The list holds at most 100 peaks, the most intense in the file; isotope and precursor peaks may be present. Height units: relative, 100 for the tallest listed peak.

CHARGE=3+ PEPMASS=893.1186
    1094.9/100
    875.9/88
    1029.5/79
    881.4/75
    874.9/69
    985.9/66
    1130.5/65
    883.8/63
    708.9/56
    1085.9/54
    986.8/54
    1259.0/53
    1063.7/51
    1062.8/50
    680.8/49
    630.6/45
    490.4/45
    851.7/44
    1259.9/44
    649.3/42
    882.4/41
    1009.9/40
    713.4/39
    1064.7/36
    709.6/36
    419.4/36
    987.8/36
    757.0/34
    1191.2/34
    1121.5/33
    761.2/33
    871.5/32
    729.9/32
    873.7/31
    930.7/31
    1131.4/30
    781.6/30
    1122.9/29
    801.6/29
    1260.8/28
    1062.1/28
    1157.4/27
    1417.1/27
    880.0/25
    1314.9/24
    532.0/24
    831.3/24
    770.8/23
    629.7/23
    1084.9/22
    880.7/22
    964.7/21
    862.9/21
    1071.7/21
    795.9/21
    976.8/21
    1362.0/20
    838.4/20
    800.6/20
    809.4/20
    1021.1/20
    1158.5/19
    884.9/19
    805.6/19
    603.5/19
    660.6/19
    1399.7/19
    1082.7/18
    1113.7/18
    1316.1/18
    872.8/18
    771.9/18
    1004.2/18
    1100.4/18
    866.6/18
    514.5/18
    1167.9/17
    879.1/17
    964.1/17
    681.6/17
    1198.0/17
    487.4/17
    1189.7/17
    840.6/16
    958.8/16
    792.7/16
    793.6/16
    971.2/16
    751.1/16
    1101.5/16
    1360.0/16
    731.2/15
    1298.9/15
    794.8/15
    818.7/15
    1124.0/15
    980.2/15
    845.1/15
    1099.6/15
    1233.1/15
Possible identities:
  EMLM(+15.99)PVDPNATIIM(+15.99)LGTGTGIAPFR (35%)
  EM(+15.99)LMPVDPNATIIM(+15.99)LGTGTGIAPFR (30%)
  EM(+15.99)LM(+15.99)PVDPNATIIMLGTGTGIAPFR (20%)
Measured neutral mass: 2676.334 Da
Ion assignments for the leading candidate: b_21(2+) at 1094.9, y_17(2+) at 874.9, b_22(2+) at 1130.5, y_4 at 490.4, b_15(2+) at 851.7, b_19(2+) at 1009.9, y_3 at 419.4, y_7 at 761.2, b_17(2+) at 930.7, b_16(2+) at 880.0, y_5 at 603.5, b_14(2+) at 794.8

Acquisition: Sampled organism(s): Selaginella moellendorffii. Conditions of this sample: run type: fraction series; material: green tissue; extract: native protein extract, size exclusion chromatography; fraction: SEC fraction 06. Proteolysis: trypsin. The instrument used was Orbitrap Fusion Lumos. Fragment m/z values are accurate only to about 0.5.